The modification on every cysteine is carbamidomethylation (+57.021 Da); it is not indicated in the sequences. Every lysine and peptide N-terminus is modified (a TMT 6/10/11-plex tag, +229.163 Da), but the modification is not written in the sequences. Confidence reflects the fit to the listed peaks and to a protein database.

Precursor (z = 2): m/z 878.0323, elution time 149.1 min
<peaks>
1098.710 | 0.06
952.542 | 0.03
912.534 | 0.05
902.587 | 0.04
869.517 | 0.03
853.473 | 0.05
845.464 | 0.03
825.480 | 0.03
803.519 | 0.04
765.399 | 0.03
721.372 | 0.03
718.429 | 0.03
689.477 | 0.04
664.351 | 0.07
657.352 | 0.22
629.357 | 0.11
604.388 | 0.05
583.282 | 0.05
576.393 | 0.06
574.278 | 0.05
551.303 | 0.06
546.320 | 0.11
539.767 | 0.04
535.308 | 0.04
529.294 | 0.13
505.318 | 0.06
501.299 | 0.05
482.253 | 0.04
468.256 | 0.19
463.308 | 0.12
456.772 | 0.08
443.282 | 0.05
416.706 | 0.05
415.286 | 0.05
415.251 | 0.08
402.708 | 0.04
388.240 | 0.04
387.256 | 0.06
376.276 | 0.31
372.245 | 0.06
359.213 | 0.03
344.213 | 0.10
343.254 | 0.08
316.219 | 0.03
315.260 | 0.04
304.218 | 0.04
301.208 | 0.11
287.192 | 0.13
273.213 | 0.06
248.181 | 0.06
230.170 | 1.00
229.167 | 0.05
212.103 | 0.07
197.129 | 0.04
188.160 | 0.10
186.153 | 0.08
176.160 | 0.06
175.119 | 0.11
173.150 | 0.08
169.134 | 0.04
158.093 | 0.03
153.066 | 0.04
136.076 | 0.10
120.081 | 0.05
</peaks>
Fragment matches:
* 376.276 = y(1)
* 463.308 = y(2)
* 576.393 = y(3)
* 689.477 = y(4)
* 803.519 = y(5)
* 902.587 = y(6)
* 1098.710 = y(8)
* 287.192 = b(1)
* 415.251 = b(2)
* 529.294 = b(3)
* 657.352 = b(4)
* 853.473 = b(6)
* 952.542 = b(7)
* 443.282 = y(6)-NH3++
* 387.256 = a(2)
* 501.299 = a(3)
* 629.357 = a(4)
* 825.480 = a(6)
* 869.517 = precursor-NH3++
* 230.170 = tag ion
Call: GQNQPVVNLLSK
Reliability: near certain, 99%
Lower-ranked matches: none close
Modifications: only the fixed ones
Chemical formula: C72[13C]8H137N19[15N]2O22
Theoretical neutral mass: 1754.0456 Da
Precursor error: +2.5 ppm
Intensity explained: 50%
Cleavages seen: 10 of 11
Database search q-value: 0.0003
Residues the ladder does not order: P5-V6

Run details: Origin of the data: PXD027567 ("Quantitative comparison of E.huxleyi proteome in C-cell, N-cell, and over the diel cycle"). This one is from Emiliania huxleyi. Protein digestion was performed with trypsin. Data were collected with HCD fragmentation on Q Exactive HF.